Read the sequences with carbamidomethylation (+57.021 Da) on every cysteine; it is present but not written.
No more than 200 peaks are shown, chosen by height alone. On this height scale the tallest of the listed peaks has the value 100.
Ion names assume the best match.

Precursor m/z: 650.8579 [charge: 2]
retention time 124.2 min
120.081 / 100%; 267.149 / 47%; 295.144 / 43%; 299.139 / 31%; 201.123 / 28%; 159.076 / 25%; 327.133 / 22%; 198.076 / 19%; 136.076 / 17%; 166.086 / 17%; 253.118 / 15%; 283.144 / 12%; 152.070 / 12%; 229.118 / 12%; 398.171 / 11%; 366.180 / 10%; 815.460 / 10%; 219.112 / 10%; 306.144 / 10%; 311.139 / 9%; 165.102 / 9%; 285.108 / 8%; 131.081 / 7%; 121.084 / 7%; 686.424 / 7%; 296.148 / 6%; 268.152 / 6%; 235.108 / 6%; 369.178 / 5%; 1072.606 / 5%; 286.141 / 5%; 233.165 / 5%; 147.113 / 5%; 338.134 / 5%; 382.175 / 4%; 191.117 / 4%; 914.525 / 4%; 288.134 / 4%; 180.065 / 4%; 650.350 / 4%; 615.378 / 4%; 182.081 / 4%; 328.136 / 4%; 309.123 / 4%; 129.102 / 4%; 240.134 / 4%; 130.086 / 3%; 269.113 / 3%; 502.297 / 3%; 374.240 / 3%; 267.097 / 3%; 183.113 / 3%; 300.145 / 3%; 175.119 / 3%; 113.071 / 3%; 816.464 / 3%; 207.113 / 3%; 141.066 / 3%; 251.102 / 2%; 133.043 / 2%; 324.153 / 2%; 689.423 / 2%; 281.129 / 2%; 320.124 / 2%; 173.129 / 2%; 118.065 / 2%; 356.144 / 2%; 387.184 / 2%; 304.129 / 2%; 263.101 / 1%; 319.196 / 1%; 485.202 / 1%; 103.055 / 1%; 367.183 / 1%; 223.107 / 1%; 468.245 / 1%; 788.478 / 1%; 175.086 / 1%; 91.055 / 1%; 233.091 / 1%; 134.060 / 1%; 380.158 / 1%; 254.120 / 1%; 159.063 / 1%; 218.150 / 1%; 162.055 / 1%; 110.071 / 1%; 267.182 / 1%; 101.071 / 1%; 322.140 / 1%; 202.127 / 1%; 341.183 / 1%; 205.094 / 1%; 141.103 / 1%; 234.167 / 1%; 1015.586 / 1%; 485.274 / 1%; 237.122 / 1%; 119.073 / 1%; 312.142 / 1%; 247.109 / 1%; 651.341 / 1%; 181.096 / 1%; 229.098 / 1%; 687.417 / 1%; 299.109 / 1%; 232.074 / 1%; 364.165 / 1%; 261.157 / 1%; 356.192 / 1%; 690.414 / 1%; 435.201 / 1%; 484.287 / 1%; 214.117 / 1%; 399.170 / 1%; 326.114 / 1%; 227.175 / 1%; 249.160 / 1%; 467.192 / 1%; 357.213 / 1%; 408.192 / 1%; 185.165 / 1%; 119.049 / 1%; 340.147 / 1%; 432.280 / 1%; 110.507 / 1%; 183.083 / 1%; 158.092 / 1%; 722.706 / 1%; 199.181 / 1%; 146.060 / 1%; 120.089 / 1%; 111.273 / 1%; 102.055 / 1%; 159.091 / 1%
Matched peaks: 147.113 (y(1)), 374.240 (y(3)), 502.297 (y(4)), 615.378 (y(5)), 686.424 (y(6)), 815.460 (y(7)), 914.525 (y(8)), 1015.586 (y(9)), 1072.606 (y(10)), 229.118 (b(2)), 286.141 (b(3)), 387.184 (b(4)), 129.102 (y(1)-H2O), 130.086 (y(1)-NH3), 357.213 (y(3)-NH3), 484.287 (y(4)-H2O), 485.274 (y(4)-NH3), 369.178 (b(4)-H2O), 468.245 (b(5)-H2O), 201.123 (a(2)), 101.071 (imm Q), 102.055 (imm E), 202.127 (a(2) 13C), 816.464 (y(7) 13C)
Candidate sequences:
1. DLGTVEALQNLK: very strong
Modified residues: none; Molecular formula: C56H97N15O20; Matched intensity: 15%; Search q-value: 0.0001; Source protein: Acidic leucine-rich nuclear phosphoprotein 32 family member (ANP32E, H0Z287); Organism: Taeniopygia guttata; Order taken from the database: D1-L2, N10-L11

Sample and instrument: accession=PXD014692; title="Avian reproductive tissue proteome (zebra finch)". The sample comes from Taeniopygia guttata. Sample details: run type: fraction series; extract: RIPA buffer protein extract, SDS-PAGE in-gel tryptic digest. Digested with trypsin. Mass spectrometer Q Exactive, fragmentation HCD.